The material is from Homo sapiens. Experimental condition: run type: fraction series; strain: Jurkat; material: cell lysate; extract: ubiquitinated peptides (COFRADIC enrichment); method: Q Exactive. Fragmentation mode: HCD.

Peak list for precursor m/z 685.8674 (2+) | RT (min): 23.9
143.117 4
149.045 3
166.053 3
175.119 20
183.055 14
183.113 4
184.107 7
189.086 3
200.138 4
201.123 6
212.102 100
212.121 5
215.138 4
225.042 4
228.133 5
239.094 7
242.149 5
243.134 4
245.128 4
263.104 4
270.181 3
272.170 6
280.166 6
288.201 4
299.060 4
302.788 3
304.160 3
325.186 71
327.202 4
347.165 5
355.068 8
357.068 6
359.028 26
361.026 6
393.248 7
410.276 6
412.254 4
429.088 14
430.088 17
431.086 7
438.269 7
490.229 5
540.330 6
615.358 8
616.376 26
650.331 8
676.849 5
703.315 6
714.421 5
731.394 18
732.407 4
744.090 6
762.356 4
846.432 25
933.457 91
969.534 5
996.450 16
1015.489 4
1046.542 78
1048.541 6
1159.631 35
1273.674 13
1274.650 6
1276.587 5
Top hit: PNILSDDGTVALR
ID confidence: 0.99
Molecular formula: C58H99N17O21
Theoretical neutral mass: 1369.7201 Da
Bond coverage: 9 of 12
Neutral mass: 1369.720 Da
Assignments:
m/z 175.12: y1
m/z 183.11: int. LS-18
m/z 184.11: a2
m/z 200.14: int. NI-28
m/z 201.12: int. LS
m/z 212.10: b2
m/z 228.13: int. NI
m/z 288.20: y2
m/z 325.19: b3
m/z 410.28: a4
m/z 438.27: b4
m/z 616.38: y6
m/z 731.39: y7
m/z 846.43: y8
m/z 933.46: y9
m/z 1046.54: y10
m/z 1159.63: y11
m/z 1273.67: y12